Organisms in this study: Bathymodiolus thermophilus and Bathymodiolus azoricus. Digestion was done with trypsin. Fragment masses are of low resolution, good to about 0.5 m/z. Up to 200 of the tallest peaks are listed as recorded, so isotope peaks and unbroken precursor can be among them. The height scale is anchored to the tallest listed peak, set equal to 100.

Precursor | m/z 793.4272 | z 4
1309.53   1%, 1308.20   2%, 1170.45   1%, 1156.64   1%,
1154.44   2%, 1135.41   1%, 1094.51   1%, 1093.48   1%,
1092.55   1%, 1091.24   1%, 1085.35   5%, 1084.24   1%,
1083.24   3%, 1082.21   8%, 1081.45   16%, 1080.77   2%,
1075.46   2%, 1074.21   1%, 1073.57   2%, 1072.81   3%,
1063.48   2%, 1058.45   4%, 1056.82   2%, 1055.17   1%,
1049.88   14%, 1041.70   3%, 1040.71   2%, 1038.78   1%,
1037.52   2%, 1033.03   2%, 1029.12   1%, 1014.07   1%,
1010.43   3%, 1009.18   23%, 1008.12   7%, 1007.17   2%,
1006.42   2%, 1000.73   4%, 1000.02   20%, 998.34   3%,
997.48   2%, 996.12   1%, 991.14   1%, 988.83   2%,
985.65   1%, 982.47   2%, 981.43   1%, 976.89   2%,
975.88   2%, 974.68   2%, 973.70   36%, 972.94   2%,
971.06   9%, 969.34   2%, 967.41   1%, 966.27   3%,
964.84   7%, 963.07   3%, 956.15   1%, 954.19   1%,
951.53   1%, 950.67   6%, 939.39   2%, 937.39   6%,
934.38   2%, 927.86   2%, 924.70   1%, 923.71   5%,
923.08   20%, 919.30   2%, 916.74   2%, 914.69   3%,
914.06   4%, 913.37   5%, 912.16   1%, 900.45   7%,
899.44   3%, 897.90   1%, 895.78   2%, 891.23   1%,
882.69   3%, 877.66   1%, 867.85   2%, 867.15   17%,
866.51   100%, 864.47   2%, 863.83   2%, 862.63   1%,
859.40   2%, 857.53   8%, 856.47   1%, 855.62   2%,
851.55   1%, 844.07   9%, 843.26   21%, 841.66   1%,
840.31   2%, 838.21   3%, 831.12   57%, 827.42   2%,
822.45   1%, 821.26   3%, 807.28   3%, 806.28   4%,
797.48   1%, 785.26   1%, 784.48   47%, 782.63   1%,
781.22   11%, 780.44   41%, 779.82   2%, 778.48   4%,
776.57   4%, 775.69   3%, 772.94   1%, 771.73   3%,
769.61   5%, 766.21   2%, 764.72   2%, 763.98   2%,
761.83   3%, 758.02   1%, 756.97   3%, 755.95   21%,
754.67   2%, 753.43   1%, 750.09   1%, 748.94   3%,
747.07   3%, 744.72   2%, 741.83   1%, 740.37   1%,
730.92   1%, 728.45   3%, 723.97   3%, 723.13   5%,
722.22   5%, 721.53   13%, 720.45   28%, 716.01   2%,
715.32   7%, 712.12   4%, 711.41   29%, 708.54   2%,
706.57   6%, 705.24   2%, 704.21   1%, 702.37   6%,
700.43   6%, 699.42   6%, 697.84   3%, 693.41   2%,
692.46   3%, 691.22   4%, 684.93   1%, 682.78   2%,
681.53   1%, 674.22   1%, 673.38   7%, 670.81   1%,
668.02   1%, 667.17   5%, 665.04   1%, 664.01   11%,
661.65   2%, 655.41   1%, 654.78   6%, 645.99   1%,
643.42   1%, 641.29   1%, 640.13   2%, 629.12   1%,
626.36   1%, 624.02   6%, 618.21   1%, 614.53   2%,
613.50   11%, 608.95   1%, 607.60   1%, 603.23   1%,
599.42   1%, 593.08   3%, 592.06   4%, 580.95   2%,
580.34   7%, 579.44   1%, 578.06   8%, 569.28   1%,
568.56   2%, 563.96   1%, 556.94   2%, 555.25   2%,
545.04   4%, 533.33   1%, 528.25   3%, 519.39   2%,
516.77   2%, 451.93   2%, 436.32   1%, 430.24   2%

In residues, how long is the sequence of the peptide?
Residue count: 31.

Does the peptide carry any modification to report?
No.

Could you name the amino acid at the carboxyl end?
Arginine (R)

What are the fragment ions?
780.44 y14++
831.12 y15++ +T
866.51 y16++ +A
923.08 y17++ +I
973.70 y18++ +T
1009.18 y19++ +A
715.32 b7+
613.50 b13++
664.01 b14++ +T
720.45 b15++ +I
755.95 b16++ +A
857.53 y16-H2O++
971.06 y29-H2O+++
711.41 b15-H2O++
1000.02 y19-H2O++ or b30+++

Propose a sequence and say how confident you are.
ELTAGDKVGIAVATIATDVVSAGEFNNPVRR
Confidence: 99%

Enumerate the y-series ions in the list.
y14, y15, y16, y17, y18 and y19.

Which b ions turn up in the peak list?
b7, b13, b14, b15 and b16.